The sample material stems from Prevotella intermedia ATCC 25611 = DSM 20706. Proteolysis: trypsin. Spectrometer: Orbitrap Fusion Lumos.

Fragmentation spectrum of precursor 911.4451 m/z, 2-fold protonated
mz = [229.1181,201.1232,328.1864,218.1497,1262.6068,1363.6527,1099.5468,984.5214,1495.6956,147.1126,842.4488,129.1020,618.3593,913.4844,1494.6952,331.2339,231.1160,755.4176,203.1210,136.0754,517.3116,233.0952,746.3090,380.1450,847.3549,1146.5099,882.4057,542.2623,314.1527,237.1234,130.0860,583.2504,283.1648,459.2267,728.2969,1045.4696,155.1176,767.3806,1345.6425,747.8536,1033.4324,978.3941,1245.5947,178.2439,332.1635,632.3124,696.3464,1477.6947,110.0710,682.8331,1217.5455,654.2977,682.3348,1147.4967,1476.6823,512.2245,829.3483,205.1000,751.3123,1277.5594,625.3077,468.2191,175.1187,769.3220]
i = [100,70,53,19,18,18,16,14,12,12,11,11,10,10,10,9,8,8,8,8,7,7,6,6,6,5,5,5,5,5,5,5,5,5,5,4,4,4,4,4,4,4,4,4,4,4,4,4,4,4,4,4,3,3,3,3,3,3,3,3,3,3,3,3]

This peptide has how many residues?
Its length is 16 residues.

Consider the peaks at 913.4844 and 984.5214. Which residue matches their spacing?
gap=71.0370; residue=alanine (A); residue mass=71.0371

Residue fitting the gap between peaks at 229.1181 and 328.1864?
Between the peaks lies a gap of 99.0683, matching valine (V), for which the residue mass is 99.0684.

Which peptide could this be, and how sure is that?
DIVMTYDAASHTWIAK (0.99)

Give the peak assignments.
  147.1126 y1 +K
  218.1497 y2 +A
  331.2339 y3 +I
  517.3116 y4 +W
  618.3593 y5 +T
  755.4176 y6 +H
  842.4488 y7 +S
  913.4844 y8 +A
  984.5214 y9 +A
  1099.5468 y10 +D
  1262.6068 y11 +Y
  1363.6527 y12 +T
  682.3348 y12++
  1494.6952 y13 +M
  747.8536 y13++
  229.1181 b2 +DI
  328.1864 b3 +V
  459.2267 b4 +M
  129.1020 y1-H2O
  130.0860 y1-NH3
  1245.5947 y11-NH3
  1345.6425 y12-H2O
  1476.6823 y13-H2O
  542.2623 b5-H2O
  201.1232 a2
  203.1210 internal VM-CO
  205.1000 internal MT-CO
  231.1160 internal VM
  233.0952 internal MT
  314.1527 internal VMT-H2O
  332.1635 internal VMT
  380.1450 internal TYD
  512.2245 internal SHTW
  110.0710 imm H
  136.0754 imm Y
  682.8331 y12++ iso1
  1477.6947 y13-H2O iso1
  1495.6956 y13 iso1